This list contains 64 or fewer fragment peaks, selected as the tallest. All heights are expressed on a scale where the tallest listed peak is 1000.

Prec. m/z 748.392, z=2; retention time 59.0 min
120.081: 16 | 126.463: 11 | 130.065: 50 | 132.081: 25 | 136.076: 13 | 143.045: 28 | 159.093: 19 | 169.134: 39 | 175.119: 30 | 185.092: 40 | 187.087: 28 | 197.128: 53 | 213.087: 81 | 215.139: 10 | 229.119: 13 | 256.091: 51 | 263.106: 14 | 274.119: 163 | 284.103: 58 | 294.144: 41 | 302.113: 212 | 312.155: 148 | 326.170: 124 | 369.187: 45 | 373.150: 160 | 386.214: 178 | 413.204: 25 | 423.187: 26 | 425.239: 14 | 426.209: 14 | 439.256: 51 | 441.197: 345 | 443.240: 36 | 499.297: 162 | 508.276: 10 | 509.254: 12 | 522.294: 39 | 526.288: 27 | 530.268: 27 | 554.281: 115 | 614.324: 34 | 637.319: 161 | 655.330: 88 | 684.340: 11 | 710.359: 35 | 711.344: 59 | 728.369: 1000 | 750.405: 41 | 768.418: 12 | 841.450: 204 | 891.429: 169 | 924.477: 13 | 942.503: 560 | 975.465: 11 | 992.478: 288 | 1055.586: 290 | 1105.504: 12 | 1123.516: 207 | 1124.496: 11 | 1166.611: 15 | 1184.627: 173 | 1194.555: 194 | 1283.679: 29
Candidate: DPVEITLPTSPNGR, 0.99
Chemical formula: C64H106N18O23
Theoretical neutral mass: 1494.7678 Da
Matched intensity: 63%
Bond coverage: 9 of 13
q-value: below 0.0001
Annotation:
120.081: 16 none | 126.463: 11 none | 130.065: 50 none | 132.081: 25 none | 136.076: 13 none | 143.045: 28 none | 159.093: 19 none | 169.134: 39 PV-CO internal | 175.119: 30 y1 | 185.092: 40 a2 | 187.087: 28 none | 197.128: 53 PV internal | 213.087: 81 b2 | 215.139: 10 IT internal | 229.119: 13 VE internal | 256.091: 51 none | 263.106: 14 none | 274.119: 163 none | 284.103: 58 none | 294.144: 41 b3-H2O | 302.113: 212 none | 312.155: 148 b3 | 326.170: 124 PVE internal | 369.187: 45 none | 373.150: 160 none | 386.214: 178 none | 413.204: 25 a4 | 423.187: 26 b4-H2O | 425.239: 14 none | 426.209: 14 y4-NH3 | 439.256: 51 PVEI internal | 441.197: 345 b4 | 443.240: 36 y4 | 499.297: 162 none | 508.276: 10 none | 509.254: 12 none | 522.294: 39 none | 526.288: 27 a5 | 530.268: 27 y5 | 554.281: 115 b5 | 614.324: 34 none | 637.319: 161 b6-H2O | 655.330: 88 b6 | 684.340: 11 none | 710.359: 35 y7-H2O | 711.344: 59 y7-NH3 | 728.369: 1000 y7 | 750.405: 41 b7-H2O | 768.418: 12 b7 | 841.450: 204 y8 | 891.429: 169 none | 924.477: 13 none | 942.503: 560 y9 | 975.465: 11 none | 992.478: 288 none | 1055.586: 290 y10 | 1105.504: 12 none | 1123.516: 207 none | 1124.496: 11 none | 1166.611: 15 y11-H2O | 1184.627: 173 y11 | 1194.555: 194 none | 1283.679: 29 none
Probable second peptide in the scan: DWAMTYNDLPNR (2+), giving b2 302.11, b3 373.15, y3 386.21, y4 499.30, y5 614.32, y7 891.43, y8 992.48, y9 1123.52, y10 1194.56

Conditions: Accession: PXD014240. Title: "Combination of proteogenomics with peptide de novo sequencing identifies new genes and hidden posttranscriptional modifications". Source species: Sordaria macrospora. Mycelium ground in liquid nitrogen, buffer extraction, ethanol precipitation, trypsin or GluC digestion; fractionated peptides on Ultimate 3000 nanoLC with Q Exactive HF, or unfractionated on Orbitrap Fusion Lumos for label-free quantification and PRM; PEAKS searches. Sample details: strain: R19027 (wild type); genotype: wild type; genome: PRJNA391581; material: mycelium; time: 7 days; medium: BMM liquid medium; method: trypsin digestion, pH 8. Protein digestion was performed with trypsin.